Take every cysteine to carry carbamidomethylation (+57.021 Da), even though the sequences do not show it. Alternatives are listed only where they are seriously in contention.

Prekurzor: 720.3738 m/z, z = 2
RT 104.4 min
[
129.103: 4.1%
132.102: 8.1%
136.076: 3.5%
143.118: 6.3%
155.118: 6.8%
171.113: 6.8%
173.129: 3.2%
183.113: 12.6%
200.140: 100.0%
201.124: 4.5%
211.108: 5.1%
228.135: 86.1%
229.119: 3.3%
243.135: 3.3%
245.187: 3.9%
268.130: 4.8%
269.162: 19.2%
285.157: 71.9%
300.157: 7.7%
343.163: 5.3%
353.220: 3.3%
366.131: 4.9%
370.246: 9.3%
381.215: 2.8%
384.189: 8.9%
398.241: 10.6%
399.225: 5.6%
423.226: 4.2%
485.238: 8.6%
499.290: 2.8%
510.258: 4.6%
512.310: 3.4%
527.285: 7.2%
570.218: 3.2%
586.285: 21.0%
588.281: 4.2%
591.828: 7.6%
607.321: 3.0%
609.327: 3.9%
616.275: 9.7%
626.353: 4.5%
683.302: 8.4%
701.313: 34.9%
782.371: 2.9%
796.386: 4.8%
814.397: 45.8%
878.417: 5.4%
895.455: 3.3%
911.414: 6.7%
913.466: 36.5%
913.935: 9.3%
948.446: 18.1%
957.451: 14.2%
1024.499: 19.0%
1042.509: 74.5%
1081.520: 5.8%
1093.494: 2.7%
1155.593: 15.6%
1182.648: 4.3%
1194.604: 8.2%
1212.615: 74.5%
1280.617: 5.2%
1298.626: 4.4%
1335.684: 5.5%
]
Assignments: y1 132.102, internal-LG-28 143.118, internal-LG 171.113, a2 200.140, internal-EV-28 201.124, b2-17 211.108, b2 228.135, internal-EV 229.119, internal-IE 243.135, b3-17 268.130, y2 269.162, b3 285.157, internal-GIE 300.157, a4 370.246, b4-17 381.215, y3 384.189, b4 398.241, internal-GIEV 399.225, y4 485.238, a5 499.290, b5-17 510.258, b5 527.285, y5 586.285, b6-17 609.327, b6 626.353, y6-18 683.302, y6 701.313, y7-18 796.386, y7 814.397, y8-18 895.455, y8 913.466, y9-18 1024.499, y9 1042.509, y10 1155.593, y11-18 1194.604, y11 1212.615
What it could be: {"NLGIEVIN(deam)TTDHL": "confident"}
Modified residues: deamidation on N8 | Molecular formula: C62H102N16O23 | Precursor error: +1.9 ppm | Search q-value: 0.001 | Taxon: Homo sapiens | Observed mass: 1438.733 Da

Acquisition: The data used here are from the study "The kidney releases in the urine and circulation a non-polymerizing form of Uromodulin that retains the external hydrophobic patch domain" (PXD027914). The biological source of the sample is Homo sapiens. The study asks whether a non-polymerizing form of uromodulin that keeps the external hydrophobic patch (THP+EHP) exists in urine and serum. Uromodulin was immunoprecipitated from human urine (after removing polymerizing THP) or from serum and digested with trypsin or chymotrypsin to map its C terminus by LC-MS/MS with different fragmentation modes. Recorded for this sample: method: Orbitrap Fusion Lumos, chymotrypsin digest, EThcD. Cleaved with chymotrypsin. The experiment used HCD for fragmentation.